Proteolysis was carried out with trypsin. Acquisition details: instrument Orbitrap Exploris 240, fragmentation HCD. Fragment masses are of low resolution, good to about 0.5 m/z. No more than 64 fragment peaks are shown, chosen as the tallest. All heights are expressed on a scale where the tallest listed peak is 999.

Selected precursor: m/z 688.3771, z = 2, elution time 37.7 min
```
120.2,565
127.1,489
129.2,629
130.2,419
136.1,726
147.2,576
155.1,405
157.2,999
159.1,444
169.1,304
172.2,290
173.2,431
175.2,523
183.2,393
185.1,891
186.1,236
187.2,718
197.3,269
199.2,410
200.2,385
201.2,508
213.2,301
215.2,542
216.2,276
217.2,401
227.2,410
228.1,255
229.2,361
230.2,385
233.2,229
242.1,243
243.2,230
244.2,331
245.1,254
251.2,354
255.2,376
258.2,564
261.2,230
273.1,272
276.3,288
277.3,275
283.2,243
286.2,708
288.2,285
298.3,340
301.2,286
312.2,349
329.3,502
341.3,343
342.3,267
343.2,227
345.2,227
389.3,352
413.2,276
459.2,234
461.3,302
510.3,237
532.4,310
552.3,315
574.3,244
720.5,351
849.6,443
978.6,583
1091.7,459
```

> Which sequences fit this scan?
ALLDNPSLYLEK, very high, 99%

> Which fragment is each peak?
157.2 = a2 | 185.1 = b2 | 136.1 = Imm-Y | 129.2 = y1-H2O | 147.2 = y1 | 849.6 = y7 | 389.3 = y3 | 298.3 = b3 | 552.3 = y4 | 276.3 = y2 | 413.2 = b4 | 510.3 = b5-NH3

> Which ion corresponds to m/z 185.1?
The m/z 185.1 peak is b2, meaning the first 2 residues (AL), charge 1+.